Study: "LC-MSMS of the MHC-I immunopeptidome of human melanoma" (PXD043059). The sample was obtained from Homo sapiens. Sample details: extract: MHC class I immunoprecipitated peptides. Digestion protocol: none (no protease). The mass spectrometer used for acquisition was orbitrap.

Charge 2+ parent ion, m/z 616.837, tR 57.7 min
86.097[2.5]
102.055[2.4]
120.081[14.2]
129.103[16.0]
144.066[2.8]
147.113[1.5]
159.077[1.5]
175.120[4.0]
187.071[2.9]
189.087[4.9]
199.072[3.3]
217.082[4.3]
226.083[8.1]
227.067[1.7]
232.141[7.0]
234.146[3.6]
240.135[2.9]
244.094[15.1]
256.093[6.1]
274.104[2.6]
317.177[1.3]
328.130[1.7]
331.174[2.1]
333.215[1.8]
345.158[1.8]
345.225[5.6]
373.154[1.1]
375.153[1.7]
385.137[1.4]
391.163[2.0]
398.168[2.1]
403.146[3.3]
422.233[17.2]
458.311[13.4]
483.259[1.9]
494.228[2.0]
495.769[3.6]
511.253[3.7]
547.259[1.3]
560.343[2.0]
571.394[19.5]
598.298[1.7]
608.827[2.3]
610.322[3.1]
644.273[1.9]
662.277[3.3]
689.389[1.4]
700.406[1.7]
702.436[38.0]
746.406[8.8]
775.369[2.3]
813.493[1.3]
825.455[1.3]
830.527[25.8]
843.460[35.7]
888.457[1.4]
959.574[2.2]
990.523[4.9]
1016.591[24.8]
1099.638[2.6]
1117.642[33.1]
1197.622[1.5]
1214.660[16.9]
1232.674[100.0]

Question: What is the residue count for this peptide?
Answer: Number of residues: 11.

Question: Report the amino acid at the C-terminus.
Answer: It is arginine (R).

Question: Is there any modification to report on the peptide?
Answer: No.

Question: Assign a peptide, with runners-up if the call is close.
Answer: DTGEKMILIGR
Chance of being right: 0.99

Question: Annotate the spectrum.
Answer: 175.120 = y1, 232.141 = y2, 345.225 = y3, 458.311 = y4, 571.394 = y5, 702.436 = y6, 830.527 = y7, 959.574 = y8, 1016.591 = y9, 1117.642 = y10, 217.082 = b2, 274.104 = b3, 403.146 = b4, 662.277 = b6, 775.369 = b7, 888.457 = b8, 813.493 = y7-NH3, 1099.638 = y10-H2O, 199.072 = b2-H2O, 256.093 = b3-H2O, 385.137 = b4-H2O, 644.273 = b6-H2O, 189.087 = a2, 375.153 = a4, 1232.674 = prec, 159.077 = internal TG, 187.071 = internal GE, 86.097 = imm(L/I), 102.055 = imm(E)

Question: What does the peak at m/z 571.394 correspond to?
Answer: For m/z 571.394, the assignment is y5: the last 5 residues (ILIGR), charge 1+.

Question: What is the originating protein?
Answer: Sideroflexin-1 (SFXN1, Q9H9B4), residues 82 to 92.